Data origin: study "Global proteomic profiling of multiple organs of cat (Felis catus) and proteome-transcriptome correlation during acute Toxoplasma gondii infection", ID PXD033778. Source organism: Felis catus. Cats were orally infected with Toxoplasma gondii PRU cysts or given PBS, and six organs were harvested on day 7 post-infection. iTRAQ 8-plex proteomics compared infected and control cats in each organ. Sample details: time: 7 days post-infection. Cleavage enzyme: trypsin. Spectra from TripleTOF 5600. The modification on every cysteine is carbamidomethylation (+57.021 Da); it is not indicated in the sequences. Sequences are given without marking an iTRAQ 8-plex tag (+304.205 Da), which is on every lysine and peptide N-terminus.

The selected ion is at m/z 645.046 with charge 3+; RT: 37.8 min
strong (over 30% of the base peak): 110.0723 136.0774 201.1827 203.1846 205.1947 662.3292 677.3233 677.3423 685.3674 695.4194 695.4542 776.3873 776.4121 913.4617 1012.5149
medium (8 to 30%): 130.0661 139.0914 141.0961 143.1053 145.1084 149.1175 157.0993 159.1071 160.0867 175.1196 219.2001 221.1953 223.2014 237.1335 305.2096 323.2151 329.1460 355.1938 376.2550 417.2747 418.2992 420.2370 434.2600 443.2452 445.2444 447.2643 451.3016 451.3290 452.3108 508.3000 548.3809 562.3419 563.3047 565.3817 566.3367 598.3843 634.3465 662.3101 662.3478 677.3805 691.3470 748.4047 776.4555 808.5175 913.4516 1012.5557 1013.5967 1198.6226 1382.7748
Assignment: AGEDVHVLIPFK
Confidence in the match: very strong, 98%
Modifications: only the fixed ones
Formula: C76[13C]14H145N21[15N]2O23
Bonds covered: 7 of 11
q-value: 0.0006
From protein: Titin (TTN, A0ABI8A553)
Position in protein: 29428-29439
Organism: Felis catus
Peaks accounted for:
ion	m/z
y(2) +FK	598.3843
y(4) +IP	808.5175
b(1) +A	376.2550
b(4) +GED	677.3423
b(5) +V	776.4121
b(6) +H	913.4617
b(7) +V	1012.5557
b(8)²⁺ +L	563.3047
immonium H	110.0723
tag ion	305.2096